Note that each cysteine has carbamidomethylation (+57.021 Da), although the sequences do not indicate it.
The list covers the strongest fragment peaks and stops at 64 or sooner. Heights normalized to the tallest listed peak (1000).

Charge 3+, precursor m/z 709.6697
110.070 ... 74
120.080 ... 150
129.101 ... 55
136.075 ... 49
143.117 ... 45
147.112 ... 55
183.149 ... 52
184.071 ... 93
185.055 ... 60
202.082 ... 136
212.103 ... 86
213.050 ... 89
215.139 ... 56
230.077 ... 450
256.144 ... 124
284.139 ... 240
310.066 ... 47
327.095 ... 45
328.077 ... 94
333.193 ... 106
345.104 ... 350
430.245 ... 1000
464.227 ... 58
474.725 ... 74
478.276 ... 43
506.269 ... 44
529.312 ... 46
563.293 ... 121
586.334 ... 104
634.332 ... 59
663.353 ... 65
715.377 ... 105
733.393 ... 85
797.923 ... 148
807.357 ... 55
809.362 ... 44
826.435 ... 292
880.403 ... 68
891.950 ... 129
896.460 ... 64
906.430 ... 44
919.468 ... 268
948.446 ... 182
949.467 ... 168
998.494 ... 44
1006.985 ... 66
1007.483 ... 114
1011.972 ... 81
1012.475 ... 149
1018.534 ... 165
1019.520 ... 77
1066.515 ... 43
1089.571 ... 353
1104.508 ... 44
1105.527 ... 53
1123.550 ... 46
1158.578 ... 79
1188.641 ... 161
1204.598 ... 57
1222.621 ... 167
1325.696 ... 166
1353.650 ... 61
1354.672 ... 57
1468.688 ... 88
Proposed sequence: NDDMGPTAHVAVGFEGVPWK (prob. 99%)
PTMs: none | Theoretical neutral mass: 2125.9891 Da | Error: -0.9 ppm | Share of listed intensity explained: 69% | Cleavages seen: 16 of 19 | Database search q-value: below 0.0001 | Order not fixed by the main ion series: P6-A8, G13-F14
Labelled peaks: 110.07 -> imm(H) | 120.08 -> imm(F) | 129.10 -> y1-H2O | 147.11 -> y1 | 202.08 -> a2 | 213.05 -> b2-NH3 | 230.08 -> b2 | 256.14 -> internal-PW-CO | 284.14 -> internal-PW | 327.10 -> b3-H2O | 328.08 -> b3-NH3 | 333.19 -> y2 | 345.10 -> b3 | 430.25 -> y3 | 506.27 -> internal-PTAHV | 529.31 -> y4 | 586.33 -> y5 | 663.35 -> y12++ | 715.38 -> y6 | 797.92 -> y15++ | 826.44 -> y16++ | 891.95 -> y17++ | 919.47 -> y8 | 949.47 -> y18++ | 1006.99 -> y19++ | 1007.48 -> y19++ isotope | 1018.53 -> y9 | 1089.57 -> y10 | 1188.64 -> y11 | 1325.70 -> y12

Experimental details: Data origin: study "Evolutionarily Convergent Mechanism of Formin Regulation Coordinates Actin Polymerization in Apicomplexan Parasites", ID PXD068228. The sample derives from Toxoplasma gondii ME49. Sample details: strain: ME49; extract: in-gel tryptic digest. Cleavage enzyme: trypsin. The spectra were recorded on Orbitrap Eclipse.